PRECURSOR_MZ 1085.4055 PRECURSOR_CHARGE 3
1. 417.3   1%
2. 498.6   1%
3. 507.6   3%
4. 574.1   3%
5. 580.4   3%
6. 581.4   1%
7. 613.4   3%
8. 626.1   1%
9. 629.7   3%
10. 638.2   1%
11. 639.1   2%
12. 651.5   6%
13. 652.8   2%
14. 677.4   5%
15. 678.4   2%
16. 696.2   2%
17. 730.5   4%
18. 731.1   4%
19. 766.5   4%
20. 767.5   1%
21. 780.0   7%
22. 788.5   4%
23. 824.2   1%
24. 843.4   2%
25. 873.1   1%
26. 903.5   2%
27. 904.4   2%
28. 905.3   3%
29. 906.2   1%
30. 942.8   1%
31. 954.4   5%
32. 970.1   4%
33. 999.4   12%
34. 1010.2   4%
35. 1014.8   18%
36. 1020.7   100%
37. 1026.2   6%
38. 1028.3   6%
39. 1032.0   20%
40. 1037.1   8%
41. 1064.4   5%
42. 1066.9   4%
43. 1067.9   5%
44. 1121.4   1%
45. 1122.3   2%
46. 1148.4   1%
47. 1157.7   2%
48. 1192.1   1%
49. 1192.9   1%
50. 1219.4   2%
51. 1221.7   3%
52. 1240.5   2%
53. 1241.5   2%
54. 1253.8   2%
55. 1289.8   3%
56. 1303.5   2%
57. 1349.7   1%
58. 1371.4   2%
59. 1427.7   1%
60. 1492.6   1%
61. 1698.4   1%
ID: (+229.16)-EGM(+15.99)NPS(+79.97)YDEYADS(+79.97)DEDQHDAYLER, likely, 75%; alternatively (+229.16)-EGM(+15.99)NPS(+79.97)YDEY(+79.97)ADSDEDQHDAYLER, unlikely, 10%; alternatively (+229.16)-EGM(+15.99)NPSYDEY(+79.97)ADS(+79.97)DEDQHDAYLER, unlikely, 10%
Same sequence; the site is what is uncertain.
Source protein: FACT complex subunit SSRP1 (SSRP1, Q08945); Organism: Homo sapiens; Observed mass: 3253.195 Da
Peak labels, assuming the first: 580.4 is y4; 651.5 is y5; 766.5 is y6; 1032.0 is y8; 574.1 is y9(2+); 677.4 is b4; 1014.8 is y8-NH3; 730.5 is y12-H3PO4(2+); 905.3 is y15-H3PO4(2+); 581.4 is y4 iso1; 678.4 is b4 iso1; 767.5 is y6 iso1

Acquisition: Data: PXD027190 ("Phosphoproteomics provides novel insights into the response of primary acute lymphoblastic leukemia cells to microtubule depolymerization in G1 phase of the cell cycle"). Derived from Homo sapiens. Digested with trypsin. The mass spectrometer used for acquisition was Orbitrap Fusion Lumos. Fragment tolerance: 0.5 m/z.